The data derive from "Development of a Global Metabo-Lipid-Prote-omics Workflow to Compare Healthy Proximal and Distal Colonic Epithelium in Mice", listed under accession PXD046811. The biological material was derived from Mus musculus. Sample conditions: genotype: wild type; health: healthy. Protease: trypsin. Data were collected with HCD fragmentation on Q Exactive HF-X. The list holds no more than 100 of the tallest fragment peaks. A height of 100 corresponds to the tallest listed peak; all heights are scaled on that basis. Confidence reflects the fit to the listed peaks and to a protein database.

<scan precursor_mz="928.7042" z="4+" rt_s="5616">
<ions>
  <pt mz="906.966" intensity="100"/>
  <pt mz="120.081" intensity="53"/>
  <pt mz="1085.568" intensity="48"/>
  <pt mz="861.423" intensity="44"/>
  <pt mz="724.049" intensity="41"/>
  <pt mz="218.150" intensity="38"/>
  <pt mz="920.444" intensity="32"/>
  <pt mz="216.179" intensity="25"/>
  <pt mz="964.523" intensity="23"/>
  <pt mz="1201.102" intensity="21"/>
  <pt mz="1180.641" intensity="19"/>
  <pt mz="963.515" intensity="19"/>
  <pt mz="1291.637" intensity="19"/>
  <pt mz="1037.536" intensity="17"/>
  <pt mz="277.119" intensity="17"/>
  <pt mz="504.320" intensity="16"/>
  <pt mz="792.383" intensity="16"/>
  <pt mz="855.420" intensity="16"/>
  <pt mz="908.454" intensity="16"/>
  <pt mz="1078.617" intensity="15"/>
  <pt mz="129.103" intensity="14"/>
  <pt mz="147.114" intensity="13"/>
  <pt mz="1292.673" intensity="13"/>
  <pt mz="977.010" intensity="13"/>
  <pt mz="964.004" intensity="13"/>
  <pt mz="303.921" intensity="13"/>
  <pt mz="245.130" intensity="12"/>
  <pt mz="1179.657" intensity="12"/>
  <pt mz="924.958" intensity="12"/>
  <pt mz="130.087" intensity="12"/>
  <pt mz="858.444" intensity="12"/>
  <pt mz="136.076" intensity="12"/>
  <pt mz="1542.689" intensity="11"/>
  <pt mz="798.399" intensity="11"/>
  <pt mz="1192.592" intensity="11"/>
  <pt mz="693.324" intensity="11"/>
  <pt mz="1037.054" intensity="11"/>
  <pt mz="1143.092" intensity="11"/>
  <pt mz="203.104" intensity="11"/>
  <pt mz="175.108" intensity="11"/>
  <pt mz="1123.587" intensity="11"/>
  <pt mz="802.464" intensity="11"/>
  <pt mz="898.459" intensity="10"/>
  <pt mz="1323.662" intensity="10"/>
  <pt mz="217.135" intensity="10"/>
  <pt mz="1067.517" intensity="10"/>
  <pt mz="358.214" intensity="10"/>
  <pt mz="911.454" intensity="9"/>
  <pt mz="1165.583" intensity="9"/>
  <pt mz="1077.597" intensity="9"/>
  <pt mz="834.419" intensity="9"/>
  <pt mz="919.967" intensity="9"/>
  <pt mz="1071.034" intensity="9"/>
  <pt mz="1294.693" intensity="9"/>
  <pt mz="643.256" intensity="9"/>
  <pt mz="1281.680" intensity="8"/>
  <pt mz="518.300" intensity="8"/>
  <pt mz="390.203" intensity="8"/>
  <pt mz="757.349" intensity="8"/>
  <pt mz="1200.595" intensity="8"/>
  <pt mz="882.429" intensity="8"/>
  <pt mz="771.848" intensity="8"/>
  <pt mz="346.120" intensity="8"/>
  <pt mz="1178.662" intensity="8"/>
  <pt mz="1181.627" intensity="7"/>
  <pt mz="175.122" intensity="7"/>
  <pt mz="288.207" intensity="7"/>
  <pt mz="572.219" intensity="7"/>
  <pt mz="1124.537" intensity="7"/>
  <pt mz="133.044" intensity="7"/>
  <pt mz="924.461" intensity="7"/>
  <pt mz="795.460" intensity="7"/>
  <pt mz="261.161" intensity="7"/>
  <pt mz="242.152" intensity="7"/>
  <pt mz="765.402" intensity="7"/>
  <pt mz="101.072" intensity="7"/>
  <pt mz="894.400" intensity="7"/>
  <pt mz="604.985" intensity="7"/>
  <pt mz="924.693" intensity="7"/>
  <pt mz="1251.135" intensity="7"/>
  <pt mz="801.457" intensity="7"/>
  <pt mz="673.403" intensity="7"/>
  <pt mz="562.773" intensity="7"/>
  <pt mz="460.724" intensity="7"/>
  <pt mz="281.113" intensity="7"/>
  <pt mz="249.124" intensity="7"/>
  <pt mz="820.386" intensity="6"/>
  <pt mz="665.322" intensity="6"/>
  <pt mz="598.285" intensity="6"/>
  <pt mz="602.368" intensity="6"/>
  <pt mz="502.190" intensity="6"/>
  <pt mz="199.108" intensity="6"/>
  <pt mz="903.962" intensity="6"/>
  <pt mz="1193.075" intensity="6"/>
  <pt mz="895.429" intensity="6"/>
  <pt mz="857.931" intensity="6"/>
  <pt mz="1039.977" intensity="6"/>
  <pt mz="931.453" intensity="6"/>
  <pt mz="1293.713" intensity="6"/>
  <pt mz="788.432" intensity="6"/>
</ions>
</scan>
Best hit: ANC[Carbamidomethyl]PHIVQFGSTDDPFLPWKEQQEVADRLDAK
Estimated confidence: confident, 99%
PTMs: carbamidomethylation on C3
Calculated monoisotopic mass: 3710.7787 Da
Explained intensity: 51%
Backbone bonds with an ion: 19 of 31
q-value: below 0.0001
Taxon: Mus musculus
Precursor neutral mass: 3710.788 Da
Order not shown by the fragments: A1-C3, P4-I6, K20-V25, A26-D27, R28-D30
Identified fragments: 147.11 [y1]; 218.15 [y2]; 602.37 [y5]; 788.43 [y7]; 765.40 [y13^2]; 858.44 [y14^2]; 906.97 [y15^2]; 604.99 [y15^3]; 963.52 [y16^2]; 1037.05 [y17^2]; 1085.57 [y18^2]; 724.05 [y18^3]; 1143.09 [y19^2]; 1200.60 [y20^2]; 1251.14 [y21^2]; 834.42 [y21^3]; 882.43 [y23^3]; 931.45 [y24^3]; 346.12 [b3]; 693.32 [b6]; 792.38 [b7]; 920.44 [b8]; 460.72 [b8^2]; 1067.52 [b9]; 1124.54 [b10]; 562.77 [b10^2]; 1542.69 [b14]; 771.85 [b14^2]; 1165.58 [b30^3]; 129.10 [y1-H2O]; 130.09 [y1-NH3]; 898.46 [y15-NH3^2]; 665.32 [a6]; 924.46 [prec-NH3^4]; 217.14 [int PF-CO]; 245.13 [int PF]; 261.16 [int FL]; 358.21 [int PFL]; 101.07 [imm. Q]; 120.08 [imm. F]; 133.04 [imm. C(cam)]; 1201.10 [y20^2 isotope]